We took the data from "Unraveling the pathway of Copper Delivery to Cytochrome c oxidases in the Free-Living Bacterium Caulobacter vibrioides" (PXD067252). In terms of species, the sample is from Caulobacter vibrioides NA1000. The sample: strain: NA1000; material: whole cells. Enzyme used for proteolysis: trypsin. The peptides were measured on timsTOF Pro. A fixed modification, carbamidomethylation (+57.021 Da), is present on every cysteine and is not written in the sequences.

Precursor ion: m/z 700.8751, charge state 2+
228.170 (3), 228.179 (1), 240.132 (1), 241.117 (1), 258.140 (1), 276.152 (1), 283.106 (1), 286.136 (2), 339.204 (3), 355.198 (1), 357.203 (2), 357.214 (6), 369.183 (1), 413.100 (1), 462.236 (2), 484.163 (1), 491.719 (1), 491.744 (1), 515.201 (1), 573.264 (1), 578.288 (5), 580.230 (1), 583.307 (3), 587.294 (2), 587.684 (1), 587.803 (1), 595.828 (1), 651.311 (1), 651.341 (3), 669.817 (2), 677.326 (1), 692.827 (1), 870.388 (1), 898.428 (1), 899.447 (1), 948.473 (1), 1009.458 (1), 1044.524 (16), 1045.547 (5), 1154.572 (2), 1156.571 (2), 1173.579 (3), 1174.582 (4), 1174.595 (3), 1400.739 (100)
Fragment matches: y2+ +EK at 276.152, y3+ +W at 462.236, y8+ at 1044.524, y9+ +E at 1173.579, y9++ at 587.294, y10++ +K at 651.341, b2+ +VK at 228.170, b3+ +E at 357.214, b5+ +PQ(+0.98) at 583.307, y2-H2O+ at 258.140, y4-H2O+ at 573.264, y9-NH3+ at 1156.571, y9-H2O++ at 578.288, b3-H2O+ at 339.204, prec+ at 1400.739, int KEP at 355.198, y9+ isotope at 1174.582
Match: VKEPQ(+0.98)KVEWEK
Confidence: 95%
Mods: deamidation on Q5 | Theoretical neutral mass: 1399.7347 Da | Intensity explained: 78% | Backbone bonds with an ion: 6 of 10 | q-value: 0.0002 | Taxon: Caulobacter vibrioides | Stretches of unproven order: P4-Q5, K6-E8, E10-K11